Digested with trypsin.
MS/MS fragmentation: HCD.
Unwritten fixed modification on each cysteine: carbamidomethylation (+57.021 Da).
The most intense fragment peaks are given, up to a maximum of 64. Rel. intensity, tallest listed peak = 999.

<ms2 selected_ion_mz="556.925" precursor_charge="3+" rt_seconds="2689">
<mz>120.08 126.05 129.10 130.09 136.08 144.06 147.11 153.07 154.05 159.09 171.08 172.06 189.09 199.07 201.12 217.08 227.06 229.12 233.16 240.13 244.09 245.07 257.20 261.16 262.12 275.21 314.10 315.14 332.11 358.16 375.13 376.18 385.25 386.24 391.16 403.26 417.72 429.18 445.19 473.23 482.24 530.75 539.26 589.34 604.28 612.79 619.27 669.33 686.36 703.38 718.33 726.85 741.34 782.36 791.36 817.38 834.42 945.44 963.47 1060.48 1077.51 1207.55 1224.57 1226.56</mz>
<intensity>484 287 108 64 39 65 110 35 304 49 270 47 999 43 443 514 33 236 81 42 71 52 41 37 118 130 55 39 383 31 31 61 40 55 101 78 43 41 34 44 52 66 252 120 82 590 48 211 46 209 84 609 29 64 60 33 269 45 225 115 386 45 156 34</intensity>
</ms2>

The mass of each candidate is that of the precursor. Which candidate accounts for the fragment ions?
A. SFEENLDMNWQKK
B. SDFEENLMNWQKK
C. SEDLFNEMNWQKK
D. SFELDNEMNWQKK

SEDLFNEMNWQKK, option C. Matches among the b and y ions: 8 for A, 8 for B, 18 for C and 12 for D.

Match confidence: confident, 99%
Peaks accounted for:
y1: 147.11
y2: 275.21
y3: 403.26
y4: 589.34
y5: 703.38
y6: 834.42
y6²⁺: 417.72
y7: 963.47
y7²⁺: 482.24
y8: 1077.51
y8²⁺: 539.26
y9: 1224.57
y9²⁺: 612.79
y10²⁺: 669.33
y11²⁺: 726.85
b2: 217.08
b3: 332.11
b4: 445.19
y1-H2O: 129.10
y1-NH3: 130.09
y2-H2O: 257.20
y3-H2O: 385.25
y3-NH3: 386.24
y5-NH3: 686.36
y7-H2O²⁺: 473.23
y8-NH3: 1060.48
y8-NH3²⁺: 530.75
y9-NH3: 1207.55
y9-NH3²⁺: 604.28
y11-NH3²⁺: 718.33
y12-H2O²⁺: 782.36
b2-H2O: 199.07
b3-H2O: 314.10
a2: 189.09
int DL-CO: 201.12
int DL: 229.12
int LF-CO: 233.16
int NE: 244.09
int LF: 261.16
int FN: 262.12
int WQ: 315.14
int EDL: 358.16
int NEM: 375.13
int DLF: 376.18
int FNE: 391.16
imm F: 120.08
imm W: 159.09